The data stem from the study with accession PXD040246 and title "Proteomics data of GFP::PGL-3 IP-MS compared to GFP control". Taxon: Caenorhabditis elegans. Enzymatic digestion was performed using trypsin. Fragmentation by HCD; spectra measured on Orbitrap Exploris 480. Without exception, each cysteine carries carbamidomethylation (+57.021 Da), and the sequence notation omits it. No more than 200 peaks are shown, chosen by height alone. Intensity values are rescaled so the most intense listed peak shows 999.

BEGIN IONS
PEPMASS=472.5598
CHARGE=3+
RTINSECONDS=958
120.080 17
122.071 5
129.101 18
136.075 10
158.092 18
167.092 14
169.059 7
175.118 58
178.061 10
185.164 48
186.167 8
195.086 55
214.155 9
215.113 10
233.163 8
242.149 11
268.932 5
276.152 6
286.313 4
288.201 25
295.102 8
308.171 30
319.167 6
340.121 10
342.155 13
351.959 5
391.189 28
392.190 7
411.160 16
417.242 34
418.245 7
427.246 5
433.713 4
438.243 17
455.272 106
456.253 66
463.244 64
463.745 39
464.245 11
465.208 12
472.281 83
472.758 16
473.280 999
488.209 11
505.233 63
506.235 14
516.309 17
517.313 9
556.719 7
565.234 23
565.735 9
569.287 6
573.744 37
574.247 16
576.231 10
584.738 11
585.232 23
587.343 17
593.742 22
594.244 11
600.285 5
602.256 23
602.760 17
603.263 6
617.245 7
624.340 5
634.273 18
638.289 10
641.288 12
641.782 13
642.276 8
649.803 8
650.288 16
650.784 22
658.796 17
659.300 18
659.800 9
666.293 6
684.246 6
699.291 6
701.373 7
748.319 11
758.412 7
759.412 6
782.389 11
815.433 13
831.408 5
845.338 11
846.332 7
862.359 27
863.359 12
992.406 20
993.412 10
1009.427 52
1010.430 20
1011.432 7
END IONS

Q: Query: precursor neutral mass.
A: 1414.658 Da, calculated as (m/z − 1.00728) × 3.

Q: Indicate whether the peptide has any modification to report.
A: None to report.

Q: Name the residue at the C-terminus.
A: Arginine [R].

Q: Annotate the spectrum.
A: 175.12 is y1 | 391.19 is y3 | 505.23 is y4 | 634.27 is y5 | 748.32 is y6 | 862.36 is y7 | 1009.43 is y8 | 573.74 is y9++ | 602.26 is y10++ | 658.80 is y11++ | 782.39 is b7 | 158.09 is y1-NH3 | 488.21 is y4-NH3 | 617.25 is y5-NH3 | 845.34 is y7-NH3 | 992.41 is y8-NH3 | 565.23 is y9-NH3++ | 593.74 is y10-NH3++ | 649.80 is y11-H2O++ | 650.29 is y11-NH3++ | 185.16 is a2 | 308.17 is int LGH | 342.16 is int GHF | 120.08 is imm. F | 186.17 is a2 M+1 | 392.19 is y3 M+1 | 506.24 is y4 M+1 | 565.74 is y9-NH3++ M+1 | 574.25 is y9++ M+1 | 594.24 is y10-NH3++ M+1 | 602.76 is y10++ M+1 | 603.26 is y10++ M+2 | 650.78 is y11-NH3++ M+1 | 659.30 is y11++ M+1 | 659.80 is y11++ M+2 | 863.36 is y7 M+1 | 993.41 is y8-NH3 M+1 | 1010.43 is y8 M+1 | 1011.43 is y8 M+2

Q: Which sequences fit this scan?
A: VLGHFNNENSER - confident, 99%

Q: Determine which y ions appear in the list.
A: y1, y3, y4, y5, y6, y7, y8, y9, y10 and y11.

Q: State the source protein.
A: Protein zwilch homolog (zwl-1, Q95XP9), residues 205 to 216.

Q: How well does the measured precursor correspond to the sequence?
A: From the calculated m/z, 472.5603, an error of -1.0 ppm follows.